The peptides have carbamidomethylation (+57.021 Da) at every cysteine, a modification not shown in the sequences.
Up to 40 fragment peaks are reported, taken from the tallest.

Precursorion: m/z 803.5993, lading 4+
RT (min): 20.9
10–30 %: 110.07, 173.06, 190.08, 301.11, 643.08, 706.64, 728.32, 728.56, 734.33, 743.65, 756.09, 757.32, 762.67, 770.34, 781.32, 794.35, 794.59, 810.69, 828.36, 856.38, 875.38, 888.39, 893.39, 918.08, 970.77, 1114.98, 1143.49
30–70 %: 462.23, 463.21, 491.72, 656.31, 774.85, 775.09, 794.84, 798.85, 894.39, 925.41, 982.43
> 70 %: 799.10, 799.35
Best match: DGQGTAGGHGSGGGQRPGGGHGSGGGQGPGDGHGSGGGK at M+1 - very likely
Chemical formula: C123H188N52O51 | Calculated monoisotopic mass: 3209.3716 Da | Source protein: Insulin receptor substrate 4 (IRS4, O14654) | Taxon: Homo sapiens | Residues the ladder does not order: D1-G2, G4-T5, G10-H21, G22-Q27, G30-D31, G32-H33, G34-K39
Peak annotations: H immonium = 110.07, b2+ = 173.06, b3+ = 301.11, y6+ = 462.23, y11++ = 463.21, y12++ = 491.72, y8+ = 656.31, y36++++ = 728.32, b27+++ = 743.65, b28+++ = 762.67, b9+ = 781.32, precursor-H2O++++ = 798.85, precursor-NH3++++ = 799.10, precursor-NH3++++ 13C = 799.35, y30+++ = 810.69, y10+ = 828.36, y31+++ = 856.38, y32+++ = 875.38, b21++ = 893.39, y33+++ = 894.39, y34+++ = 918.08, y11+ = 925.41, y36+++ = 970.77, y12+ = 982.43, b27++ = 1114.98, b28++ = 1143.49

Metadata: Sampled organism(s): Homo sapiens. Proteins were cut into peptides with trypsin. Which fragmentation method? HCD.